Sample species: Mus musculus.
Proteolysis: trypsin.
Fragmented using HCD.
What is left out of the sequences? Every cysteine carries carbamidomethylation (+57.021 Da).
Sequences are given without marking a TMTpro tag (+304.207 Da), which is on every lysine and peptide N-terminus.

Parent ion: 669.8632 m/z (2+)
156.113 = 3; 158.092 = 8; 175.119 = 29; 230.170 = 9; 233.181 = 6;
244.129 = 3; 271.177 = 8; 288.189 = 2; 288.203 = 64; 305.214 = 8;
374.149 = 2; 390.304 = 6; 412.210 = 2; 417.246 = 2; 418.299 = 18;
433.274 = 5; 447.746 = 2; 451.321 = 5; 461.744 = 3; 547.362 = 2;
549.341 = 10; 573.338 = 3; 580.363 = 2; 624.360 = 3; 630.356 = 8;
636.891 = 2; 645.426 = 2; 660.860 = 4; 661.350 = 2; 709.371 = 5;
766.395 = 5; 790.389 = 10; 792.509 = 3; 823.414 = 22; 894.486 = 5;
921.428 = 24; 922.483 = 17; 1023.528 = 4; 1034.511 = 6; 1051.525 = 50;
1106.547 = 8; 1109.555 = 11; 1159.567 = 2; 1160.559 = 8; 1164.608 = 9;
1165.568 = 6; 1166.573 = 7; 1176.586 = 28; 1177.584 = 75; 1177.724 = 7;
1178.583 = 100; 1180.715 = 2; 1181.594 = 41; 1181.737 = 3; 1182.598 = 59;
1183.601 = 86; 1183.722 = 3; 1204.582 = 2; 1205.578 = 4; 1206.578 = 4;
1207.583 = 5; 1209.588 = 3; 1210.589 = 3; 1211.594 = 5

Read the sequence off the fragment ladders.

The neutral mass is 1337.712 Da for the 2+ precursor at m/z 669.8632.

y fragments, read from the C-terminus, starting with one water and one proton (19.018):
y1 175.119: +156.101 = R
y2 288.203: +113.084 = L/I
y3 417.246: +129.043 = E
y 573.338: +156.092 = possibly R, or G + V (order not shown)
y 630.356: +57.018 = G
y 790.389: +160.033 = C(+57.02)
y 921.428: +131.039 = M
Subtract the last y ion from the whole peptide (MH+): 417.29 = L/I with the terminal +304.21

We read the b series from the N-terminus, starting from a proton (1.007):
b1 418.299: +417.292 = L/I with the terminal +304.21
b2 549.341: +131.042 = M
b3 709.371: +160.030 = C(+57.02)
b4 766.395: +57.024 = G
b5 823.414: +57.019 = G
b6 922.483: +99.069 = V
b7 1051.525: +129.042 = E
b8 1164.608: +113.083 = L/I
MH+ minus water minus the last b ion: 156.10 = R

The spectrum matches LMCGGVEIR, whose calculated mass is 1337.712 Da. Telling L from I takes more than these masses.

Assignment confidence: 99%
Peak annotations:
y1-NH3: 158.09
y1: 175.12
y2-NH3: 271.18
y2: 288.20
cleaved tag: 305.21
int(CGGV): 374.15
a1: 390.30
y3: 417.25
b1: 418.30
b2: 549.34
y5: 573.34
y6: 630.36
parent-H2O(2+): 660.86
parent-NH3(2+): 661.35
b3: 709.37
b4: 766.40
y7: 790.39
b5: 823.41
a6: 894.49
y8: 921.43
b6: 922.48
a7: 1023.53
b7: 1051.53
b8: 1164.61